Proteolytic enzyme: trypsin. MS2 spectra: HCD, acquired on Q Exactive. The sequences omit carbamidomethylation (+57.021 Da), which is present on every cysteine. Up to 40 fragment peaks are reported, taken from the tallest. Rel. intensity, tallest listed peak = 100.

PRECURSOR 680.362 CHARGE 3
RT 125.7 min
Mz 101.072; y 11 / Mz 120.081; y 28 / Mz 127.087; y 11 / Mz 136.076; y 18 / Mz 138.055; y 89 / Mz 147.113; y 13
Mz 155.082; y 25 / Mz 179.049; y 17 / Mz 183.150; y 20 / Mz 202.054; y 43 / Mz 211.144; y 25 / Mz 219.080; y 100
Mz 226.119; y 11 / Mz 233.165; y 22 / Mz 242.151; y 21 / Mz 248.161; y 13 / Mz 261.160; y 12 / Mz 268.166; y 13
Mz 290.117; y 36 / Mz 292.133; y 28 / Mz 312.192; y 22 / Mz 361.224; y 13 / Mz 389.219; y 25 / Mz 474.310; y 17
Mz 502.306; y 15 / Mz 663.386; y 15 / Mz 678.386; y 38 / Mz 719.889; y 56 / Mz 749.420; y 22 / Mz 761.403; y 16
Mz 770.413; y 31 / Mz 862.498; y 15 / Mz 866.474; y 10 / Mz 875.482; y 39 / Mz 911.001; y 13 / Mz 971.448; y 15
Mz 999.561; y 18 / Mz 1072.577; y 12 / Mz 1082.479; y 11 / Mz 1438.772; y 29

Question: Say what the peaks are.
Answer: 147.113: y1 +K, 248.161: y2 +T, 678.386: y6, 749.420: y7 +A, 862.498: y8 +L, 999.561: y9 +H, 1438.772: y13, 719.889: y13(2+), 770.413: y14(2+) +T, 875.482: y16(2+) +PL, 911.001: y17(2+) +A, 219.080: b2 +AM(+15.99), 290.117: b3 +A, 761.403: y14-H2O(2+), 866.474: y16-H2O(2+), 155.082: b2-CH4SO, 226.119: b3-CH4SO, 183.150: int. PL-CO, 211.144: int. PL, 268.166: int. PGL, 312.192: int. PLT, 136.076: immonium Y

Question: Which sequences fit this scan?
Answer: AM(+15.99)APLTPENVHLAPGLYTK, very high, 99%